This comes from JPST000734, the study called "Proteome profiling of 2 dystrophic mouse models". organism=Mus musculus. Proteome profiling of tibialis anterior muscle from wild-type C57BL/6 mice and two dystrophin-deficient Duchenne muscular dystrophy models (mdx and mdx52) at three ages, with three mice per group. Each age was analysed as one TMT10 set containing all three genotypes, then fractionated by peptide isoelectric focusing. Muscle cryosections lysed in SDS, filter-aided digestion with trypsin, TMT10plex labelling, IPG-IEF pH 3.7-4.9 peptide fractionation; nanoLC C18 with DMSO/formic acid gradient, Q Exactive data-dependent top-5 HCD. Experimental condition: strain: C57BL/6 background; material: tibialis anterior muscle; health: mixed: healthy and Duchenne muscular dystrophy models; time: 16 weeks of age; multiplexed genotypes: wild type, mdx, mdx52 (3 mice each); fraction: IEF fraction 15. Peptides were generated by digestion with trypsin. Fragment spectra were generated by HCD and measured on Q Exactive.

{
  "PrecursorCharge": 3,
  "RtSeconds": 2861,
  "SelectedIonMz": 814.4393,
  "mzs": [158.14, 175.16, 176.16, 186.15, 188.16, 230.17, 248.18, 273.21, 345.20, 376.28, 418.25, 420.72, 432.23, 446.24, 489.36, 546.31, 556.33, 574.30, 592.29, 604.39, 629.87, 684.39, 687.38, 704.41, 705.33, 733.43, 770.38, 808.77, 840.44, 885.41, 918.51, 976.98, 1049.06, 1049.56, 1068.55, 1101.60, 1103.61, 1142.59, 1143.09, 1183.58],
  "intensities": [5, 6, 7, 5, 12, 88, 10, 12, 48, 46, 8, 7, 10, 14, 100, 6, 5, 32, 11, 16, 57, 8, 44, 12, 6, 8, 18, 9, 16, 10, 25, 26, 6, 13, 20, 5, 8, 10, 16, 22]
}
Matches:
1. (tmt)-DTQLH(ox)LDDALRGQEDLK(tmt) - 0.75
2. another sequence or form - 0.25
Ions assigned: tag ion (230.17); b1 (345.20); y1 (376.28); a2 (418.25); b5^2+ (420.72); b2 (446.24); y2 (489.36); a3 (546.31); b3 (574.30); b8^2+ (592.29); y3 (604.39); y9^2+ (629.87); b4 (687.38); y4 (733.43); precursor-NH3^3+ (808.77); b5 (840.44); y6 (918.51); b15^2+ (976.98); y16^2+ (1049.06); y16^2+ 13C (1049.56); b7 (1068.55); b8 (1183.58)